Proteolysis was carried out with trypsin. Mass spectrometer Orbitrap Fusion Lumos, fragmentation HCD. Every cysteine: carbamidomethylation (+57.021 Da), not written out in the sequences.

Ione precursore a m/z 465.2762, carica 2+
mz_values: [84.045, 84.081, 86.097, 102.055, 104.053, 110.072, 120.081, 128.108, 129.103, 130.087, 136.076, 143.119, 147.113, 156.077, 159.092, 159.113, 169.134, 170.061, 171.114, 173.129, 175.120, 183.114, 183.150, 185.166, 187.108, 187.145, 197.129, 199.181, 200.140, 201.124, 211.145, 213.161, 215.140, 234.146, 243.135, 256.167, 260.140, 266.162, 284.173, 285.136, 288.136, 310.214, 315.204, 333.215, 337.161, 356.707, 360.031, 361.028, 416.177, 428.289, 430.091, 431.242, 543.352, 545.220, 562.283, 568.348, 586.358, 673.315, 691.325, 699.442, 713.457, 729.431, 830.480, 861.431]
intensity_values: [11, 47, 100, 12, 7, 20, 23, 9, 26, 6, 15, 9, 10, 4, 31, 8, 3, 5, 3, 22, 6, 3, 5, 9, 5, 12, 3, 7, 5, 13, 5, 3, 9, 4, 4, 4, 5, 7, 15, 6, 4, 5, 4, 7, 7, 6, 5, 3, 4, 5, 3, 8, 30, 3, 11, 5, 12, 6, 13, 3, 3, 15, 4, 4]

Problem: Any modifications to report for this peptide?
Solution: No, there is none to report.

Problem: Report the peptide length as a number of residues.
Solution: A total of 8 residues.

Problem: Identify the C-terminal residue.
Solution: Lysine, symbol K.

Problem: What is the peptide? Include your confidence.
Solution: {"VTWPIVSK": 0.99}

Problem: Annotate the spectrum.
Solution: 84.081 is imm. K-NH3 | 86.097 is imm. L/I | 129.103 is y1-H2O | 130.087 is y1-NH3 | 147.113 is y1 | 159.092 is imm. W | 159.113 is internal VS-CO | 173.129 is a2 | 183.114 is b2-H2O | 183.150 is internal PI-CO | 185.166 is internal IV-CO | 187.108 is internal VS | 201.124 is b2 | 211.145 is internal PI | 213.161 is internal IV | 215.140 is y4-NH3^2+ | 234.146 is y2 | 260.140 is internal TW-CO | 288.136 is internal TW | 310.214 is internal PIV | 315.204 is y3-H2O | 333.215 is y3 | 356.707 is y6-NH3^2+ | 428.289 is y4-H2O | 543.352 is y5 | 729.431 is y6 | 830.480 is y7
Likely also present: KSVLTGLEMFHK, 3+, precursor 463.92. Ions: 284.173 is y2 | 431.242 is y3 | 562.283 is y4 | 586.358 is b6 | 691.325 is y5 | 699.442 is b7 | 861.431 is y7